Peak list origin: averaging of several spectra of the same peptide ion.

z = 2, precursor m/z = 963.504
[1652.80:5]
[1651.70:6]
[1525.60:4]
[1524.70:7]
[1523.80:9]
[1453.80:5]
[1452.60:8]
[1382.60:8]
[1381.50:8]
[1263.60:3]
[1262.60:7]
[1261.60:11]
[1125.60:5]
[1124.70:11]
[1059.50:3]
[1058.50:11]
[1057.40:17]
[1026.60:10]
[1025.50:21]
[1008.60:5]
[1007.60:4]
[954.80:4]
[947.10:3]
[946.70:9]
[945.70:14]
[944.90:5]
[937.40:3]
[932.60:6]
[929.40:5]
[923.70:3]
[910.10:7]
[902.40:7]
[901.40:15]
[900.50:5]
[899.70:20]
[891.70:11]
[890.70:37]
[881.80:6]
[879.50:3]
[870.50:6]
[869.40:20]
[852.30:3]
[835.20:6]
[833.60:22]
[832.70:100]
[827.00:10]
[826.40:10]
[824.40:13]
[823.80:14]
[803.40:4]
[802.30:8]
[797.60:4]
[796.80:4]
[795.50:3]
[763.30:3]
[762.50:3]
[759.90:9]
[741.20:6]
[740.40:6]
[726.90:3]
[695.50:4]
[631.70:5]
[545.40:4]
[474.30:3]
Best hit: FDALSMHVRPQVAAQQK (confident, 99%)
Modifications: none
Elemental formula: C84H136N26O24S
Explained intensity: 62%
Bond coverage: 11 of 16
Stretches of unproven order: F1-D2, A3-L4, S5-M6, P10-V12
What each peak is:
y(15)++ 832.70
b(16)++ 890.70
y(9) 1025.50
y(8) 869.40
b(9) 1057.40
b(8) 901.40
b(9) 13C 1058.50
y(11) 1261.60
y(10) 1124.70
b(15)++ 826.40
y(9) 13C 1026.60
b(14) 1523.80
b(12) 1381.50
b(7) 802.30
b(13) 1452.60
b(12) 13C 1382.60
y(11) 13C 1262.60
b(8) 13C 902.40
b(14) 13C 1524.70
y(8) 13C 870.50
y(13)++ 740.40
b(15) 1651.70
y(10) 13C 1125.60
b(15) 13C 1652.80
y(9)-NH3 1008.60
y(5) 545.40
b(7) 13C 803.40
y(8)-NH3 852.30
y(4) 474.30

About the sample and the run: Source organism: Rattus norvegicus. The technique used to fragment the peptides was CID. Fragments were measured at unit resolution, so match them within 0.5 m/z.